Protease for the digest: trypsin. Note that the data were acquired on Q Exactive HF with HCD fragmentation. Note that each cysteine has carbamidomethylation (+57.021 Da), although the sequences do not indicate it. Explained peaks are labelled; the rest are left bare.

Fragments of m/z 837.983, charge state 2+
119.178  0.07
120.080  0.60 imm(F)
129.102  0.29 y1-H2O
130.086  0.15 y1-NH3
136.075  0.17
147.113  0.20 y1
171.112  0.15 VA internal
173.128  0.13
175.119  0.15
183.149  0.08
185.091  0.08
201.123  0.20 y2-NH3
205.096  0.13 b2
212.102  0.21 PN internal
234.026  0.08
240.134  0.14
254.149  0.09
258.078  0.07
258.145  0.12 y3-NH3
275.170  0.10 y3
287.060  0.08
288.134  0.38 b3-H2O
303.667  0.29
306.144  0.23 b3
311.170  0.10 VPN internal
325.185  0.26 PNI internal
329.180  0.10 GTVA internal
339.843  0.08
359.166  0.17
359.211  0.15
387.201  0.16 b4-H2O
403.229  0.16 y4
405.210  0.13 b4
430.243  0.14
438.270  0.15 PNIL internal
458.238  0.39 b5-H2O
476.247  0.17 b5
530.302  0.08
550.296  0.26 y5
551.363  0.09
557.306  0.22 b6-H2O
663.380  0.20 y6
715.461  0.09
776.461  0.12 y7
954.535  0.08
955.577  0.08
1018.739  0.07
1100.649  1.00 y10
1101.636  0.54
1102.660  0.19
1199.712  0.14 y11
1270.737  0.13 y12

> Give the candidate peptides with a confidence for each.
#1 FGTVAVPNILLFQGAK - 0.99

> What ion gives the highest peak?
The peak at m/z 1100.649 comes from y10, that is, the last 10 residues (PNILLFQGAK), charge 1+.

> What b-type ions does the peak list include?
b2, b3, b4 and b5.